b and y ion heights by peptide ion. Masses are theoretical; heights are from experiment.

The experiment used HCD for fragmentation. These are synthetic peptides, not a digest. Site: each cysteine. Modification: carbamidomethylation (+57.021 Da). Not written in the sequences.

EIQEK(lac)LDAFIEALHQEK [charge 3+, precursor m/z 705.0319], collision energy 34
147.113   137 (y1)
243.134   242 (b2)
271.140   18 (y4²⁺)
276.155   69 (y2)
363.201   36 (y6²⁺)
371.193   83 (b3)
404.214   228 (y3)
427.722   33 (y7²⁺)
484.264   104 (y8²⁺)
541.273   683 (y4)
557.798   93 (y9²⁺)
593.317   115 (y10²⁺)
650.830   174 (y11²⁺)
654.357   313 (y5)
700.351   38 (b5)
707.372   241 (y12²⁺)
725.394   581 (y6)
807.430   72 (y13²⁺)
813.435   21 (b6)
854.437   999 (y7)
855.441   343 (b14²⁺)
871.952   38 (y14²⁺)
928.462   48 (b7)
967.521   582 (y8)
999.499   76 (b8)
1114.589   435 (y9)
1146.568   22 (b9)
1185.626   244 (y10)
1259.652   41 (b10)
1300.653   436 (y11)
1413.737   170 (y12)
1613.853   31 (y13)

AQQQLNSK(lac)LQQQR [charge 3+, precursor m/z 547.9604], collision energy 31
175.119   999 (y1)
200.103   333 (b2)
280.151   34 (y4²⁺)
303.178   140 (y2)
328.162   82 (b3)
336.693   64 (y5²⁺)
431.236   218 (y3)
559.295   808 (y4)
569.304   192 (b5)
593.831   20 (y9²⁺)
606.323   7 (b10²⁺)
672.379   964 (y5)
683.347   39 (b6)
734.381   34 (b12²⁺)
872.495   94 (y6)
959.527   85 (y7)
970.495   15 (b8)
1073.570   52 (y8)
1186.654   42 (y9)

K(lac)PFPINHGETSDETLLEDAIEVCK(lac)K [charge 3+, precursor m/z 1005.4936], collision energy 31
147.113   385 (y1)
298.176   465 (b2)
328.194   28 (b5²⁺)
347.229   204 (y2)
445.245   429 (b3)
482.256   77 (b8²⁺)
507.260   113 (y3)
546.777   75 (b9²⁺)
597.301   284 (b10²⁺)
606.328   30 (y4)
655.381   91 (b5)
698.331   151 (b12²⁺)
735.371   95 (y5)
762.852   776 (b13²⁺)
769.424   82 (b6)
813.376   999 (b14²⁺)
867.927   24 (y14²⁺)
869.918   813 (b15²⁺)
906.483   119 (b7)
926.460   143 (b16²⁺)
961.967   92 (y16²⁺)
963.505   125 (b8)
990.981   336 (b17²⁺)
1026.488   406 (y17²⁺)
1048.495   458 (b18²⁺)
1084.013   270 (b19²⁺)
1092.547   117 (b9)
1524.697   224 (b13)
1625.744   362 (b14)

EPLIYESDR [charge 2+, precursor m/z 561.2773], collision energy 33
175.119   214 (y1)
227.103   20 (b2)
290.146   17 (y2)
335.146   33 (y5²⁺)
340.187   18 (b3)
377.178   134 (y3)
453.271   7 (b4)
496.756   16 (y8²⁺)
506.221   261 (y4)
669.284   999 (y5)
782.368   269 (y6)
895.452   184 (y7)

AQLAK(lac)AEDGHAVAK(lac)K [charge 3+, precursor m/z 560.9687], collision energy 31
147.113   173 (y1)
200.103   999 (b2)
259.171   7 (y4²⁺)
313.187   229 (b3)
347.229   119 (y2)
363.219   35 (y6²⁺)
384.224   40 (b4)
391.730   66 (y7²⁺)
418.266   193 (y3)
449.243   51 (y8²⁺)
513.764   59 (y9²⁺)
517.334   129 (y4)
547.267   1 (b10²⁺)
549.283   425 (y10²⁺)
584.340   14 (b5)
588.372   132 (y5)
649.341   363 (y11²⁺)
655.377   3 (b6)
667.839   1 (b13²⁺)
684.859   407 (y12²⁺)
725.430   33 (y6)
741.402   338 (y13²⁺)
782.452   82 (y7)
897.479   104 (y8)
1026.521   128 (y9)
1097.559   240 (y10)
1263.633   4 (b12)
1297.675   26 (y11)
1368.712   4 (y12)

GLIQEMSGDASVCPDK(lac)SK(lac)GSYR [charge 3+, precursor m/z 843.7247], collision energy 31
171.113   104 (b2)
175.119   288 (y1)
284.197   92 (b3)
338.182   35 (y2)
341.680   45 (y5²⁺)
412.255   73 (b4)
425.214   146 (y3)
482.236   306 (y4)
485.254   4 (y7²⁺)
541.298   68 (b5)
591.293   542 (y9²⁺)
682.352   160 (y5)
720.843   7 (y11²⁺)
759.371   191 (b7)
769.384   342 (y6)
885.902   12 (y15²⁺)
931.419   28 (b9)
969.500   118 (y7)
1002.456   41 (b10)
1084.527   128 (y8)
1089.488   31 (b11)
1180.031   6 (y20²⁺)
1181.580   999 (y9)
1188.557   34 (b12)